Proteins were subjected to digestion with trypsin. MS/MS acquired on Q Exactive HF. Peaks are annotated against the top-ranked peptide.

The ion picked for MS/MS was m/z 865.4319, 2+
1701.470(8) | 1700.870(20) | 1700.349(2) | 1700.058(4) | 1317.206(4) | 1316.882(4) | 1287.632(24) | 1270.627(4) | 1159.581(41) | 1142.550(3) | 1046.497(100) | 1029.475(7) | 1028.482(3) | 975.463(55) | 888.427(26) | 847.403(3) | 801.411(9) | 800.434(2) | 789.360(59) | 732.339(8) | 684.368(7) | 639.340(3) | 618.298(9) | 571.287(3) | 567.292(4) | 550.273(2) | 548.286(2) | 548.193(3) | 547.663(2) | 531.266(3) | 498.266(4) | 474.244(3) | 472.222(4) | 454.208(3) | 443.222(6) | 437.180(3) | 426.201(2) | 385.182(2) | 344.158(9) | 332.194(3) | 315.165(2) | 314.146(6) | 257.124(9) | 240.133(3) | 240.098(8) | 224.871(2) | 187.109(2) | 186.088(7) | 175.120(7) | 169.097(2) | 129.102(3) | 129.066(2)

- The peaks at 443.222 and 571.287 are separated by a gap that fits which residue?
  The gap equals 128.065 and corresponds to glutamine (Q), which has a residue mass of 128.059.

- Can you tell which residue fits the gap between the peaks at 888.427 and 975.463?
  gap=87.036; residue=serine (S); residue mass=87.032

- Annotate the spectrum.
  175.120 y1+ | 474.244 y4+ | 531.266 y5+ | 618.298 y6+ | 732.339 y7+ | 789.360 y8+ | 888.427 y9+ | 975.463 y10+ | 1046.497 y11+ | 1159.581 y12+ | 1287.632 y13+ | 187.109 b2+ | 315.165 b4+ | 443.222 b5+ | 571.287 b6+ | 684.368 b7+ | 1028.482 y11-H2O+ | 1029.475 y11-NH3+ | 1142.550 y12-NH3+ | 1270.627 y13-NH3+ | 169.097 b2-H2O+ | 240.133 b3-H2O+ | 426.201 b5-NH3+ | 129.066 AG internal | 186.088 GQ internal | 257.124 QQ internal | 314.146 GQQ internal | 344.158 SAGQ internal | 385.182 AGQQ internal

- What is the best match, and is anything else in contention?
  VSAGQQIASVGNSGGQNR, probability 99%

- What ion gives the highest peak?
  The peak at m/z 1046.497 is y11+: the last 11 residues (ASVGNSGGQNR), charge 1+.

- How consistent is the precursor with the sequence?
  The calculated value is m/z 865.4324, and the resulting error is -0.6 ppm.